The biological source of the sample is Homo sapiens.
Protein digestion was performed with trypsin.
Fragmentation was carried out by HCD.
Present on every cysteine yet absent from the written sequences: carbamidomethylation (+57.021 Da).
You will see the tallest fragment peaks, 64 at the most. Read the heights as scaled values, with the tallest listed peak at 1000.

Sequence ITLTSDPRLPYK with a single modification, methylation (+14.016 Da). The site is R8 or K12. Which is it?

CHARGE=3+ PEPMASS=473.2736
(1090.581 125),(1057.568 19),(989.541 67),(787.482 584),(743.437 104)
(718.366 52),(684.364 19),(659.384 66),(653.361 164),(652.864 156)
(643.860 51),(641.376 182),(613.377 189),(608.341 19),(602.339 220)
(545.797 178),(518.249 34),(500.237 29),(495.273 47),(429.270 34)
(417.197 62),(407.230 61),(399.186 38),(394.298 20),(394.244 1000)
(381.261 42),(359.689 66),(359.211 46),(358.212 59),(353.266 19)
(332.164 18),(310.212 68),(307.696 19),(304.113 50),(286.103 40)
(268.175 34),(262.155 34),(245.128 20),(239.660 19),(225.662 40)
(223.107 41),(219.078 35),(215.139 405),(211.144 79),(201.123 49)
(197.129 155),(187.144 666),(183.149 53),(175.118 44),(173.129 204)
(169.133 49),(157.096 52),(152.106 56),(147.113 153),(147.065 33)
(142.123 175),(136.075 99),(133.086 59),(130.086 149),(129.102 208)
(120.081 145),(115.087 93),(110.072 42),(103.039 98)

It is R8, and not K12, that fits y1 at 147.113 and y3 at 407.230. site: R8 | peptide: ITLTSDPR[+14.0157]LPYK.

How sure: 99%
Fragment annotation:
y6 2+: 394.244
a2: 187.144
y6: 787.482
b2: 215.139
y10 2+: 602.339
y1-H2O: 129.102
internal PR[+14.0157]LPY: 641.376
y9 2+: 545.797
y11 2+ 13C: 653.361
y11 2+: 652.864
b2-H2O: 197.129
y1: 147.113
y1-NH3: 130.086
y9: 1090.581
imm(Y): 136.075
internal LP: 211.144
b3-H2O: 310.212
y8: 989.541
internal LTSD: 417.197
y3: 407.230
internal LP-CO: 183.149
y11-H2O 2+: 643.860
internal TSD: 304.113
y8 2+: 495.273
internal PR[+14.0157]L: 381.261
internal TSD-H2O: 286.103
internal PR[+14.0157]: 268.175
b4: 429.270